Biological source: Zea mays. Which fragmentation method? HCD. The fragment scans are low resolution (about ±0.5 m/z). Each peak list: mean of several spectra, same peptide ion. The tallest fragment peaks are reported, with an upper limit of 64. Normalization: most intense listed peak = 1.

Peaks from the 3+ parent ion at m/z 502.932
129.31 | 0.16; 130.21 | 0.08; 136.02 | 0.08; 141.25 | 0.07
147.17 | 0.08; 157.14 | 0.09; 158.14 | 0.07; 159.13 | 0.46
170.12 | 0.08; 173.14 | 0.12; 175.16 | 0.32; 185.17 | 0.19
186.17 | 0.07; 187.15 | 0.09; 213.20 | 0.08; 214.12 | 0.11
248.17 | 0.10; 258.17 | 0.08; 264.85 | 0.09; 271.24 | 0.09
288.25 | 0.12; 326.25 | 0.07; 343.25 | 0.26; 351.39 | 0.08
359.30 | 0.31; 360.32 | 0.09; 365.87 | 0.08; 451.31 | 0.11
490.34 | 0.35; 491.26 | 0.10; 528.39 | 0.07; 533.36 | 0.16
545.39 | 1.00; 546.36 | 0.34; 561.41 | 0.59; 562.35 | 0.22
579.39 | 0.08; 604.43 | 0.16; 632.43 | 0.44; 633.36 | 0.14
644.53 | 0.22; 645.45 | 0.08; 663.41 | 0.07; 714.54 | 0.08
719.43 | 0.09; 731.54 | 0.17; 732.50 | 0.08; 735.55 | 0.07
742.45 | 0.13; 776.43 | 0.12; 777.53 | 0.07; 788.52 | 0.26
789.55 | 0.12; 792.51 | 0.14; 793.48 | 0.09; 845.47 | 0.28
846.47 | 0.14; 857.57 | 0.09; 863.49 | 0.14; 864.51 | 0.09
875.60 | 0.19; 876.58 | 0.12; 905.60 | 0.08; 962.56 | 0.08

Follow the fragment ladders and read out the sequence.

The 3+ precursor at m/z 502.932 corresponds to a neutral mass of 1505.774 Da.

y series, reading in from the C-terminus, initial value water plus a proton (19.018):
y1 175.16: +156.14 = R
y2 288.25: +113.09 = L/I
y3 359.30: +71.05 = A
y4 545.39: +186.09 = W
y5 644.53: +99.14 = V
y6 731.54: +87.01 = S
y7 788.52: +56.98 = G
y8 875.60: +87.08 = S
What is left from the last y ion to MH+: 631.18 = residues not identified by this step

b ladder, read from the N-terminal end, beginning with a proton (1.007):
b(n) 343.25: +342.24 = a gap consistent with R + W
b(n) 490.34: +147.09 = F
b(n) 561.41: +71.07 = A
b(n) 632.43: +71.02 = A
b(n) 719.43: +87.00 = S
b(n) 776.43: +57.00 = G
b(n) 863.49: +87.06 = S
b(n) 962.56: +99.07 = V

Together the steps give {342.24}FAASGSVWALR, with each open stretch written as its mass. I and L are not distinguished.

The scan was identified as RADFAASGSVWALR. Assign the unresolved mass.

- RAD: calculated 342.165, observed 342.24
The whole peptide comes to 1505.774 Da, against 1505.774 measured.

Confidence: 0.99
Fragment matches: [(545.39, "y(4)"), (561.41, "b(5)"), (159.13, "imm W"), (632.43, "b(6)"), (490.34, "b(4)"), (546.36, "y(4)+i"), (175.16, "y(1)"), (359.30, "y(3)"), (845.47, "b(9)-18"), (788.52, "y(7)"), (343.25, "b(3)"), (562.35, "b(5)+i"), (644.53, "y(5)"), (875.60, "y(8)"), (731.54, "y(6)"), (604.43, "a(6)"), (533.36, "a(5)"), (863.49, "b(9)"), (846.47, "b(9)-18+i"), (633.36, "b(6)+i"), (789.55, "y(7)+i"), (288.25, "y(2)"), (776.43, "b(8)"), (876.58, "y(8)+i"), (491.26, "b(4)+i"), (857.57, "y(8)-18"), (271.24, "y(2)-17"), (719.43, "b(7)"), (864.51, "b(9)+i"), (645.45, "y(5)+i"), (351.39, "b(7)-18^2"), (714.54, "y(6)-17"), (962.56, "b(10)"), (732.50, "y(6)+i"), (777.53, "b(8)+i"), (528.39, "y(4)-17"), (326.25, "b(3)-17")]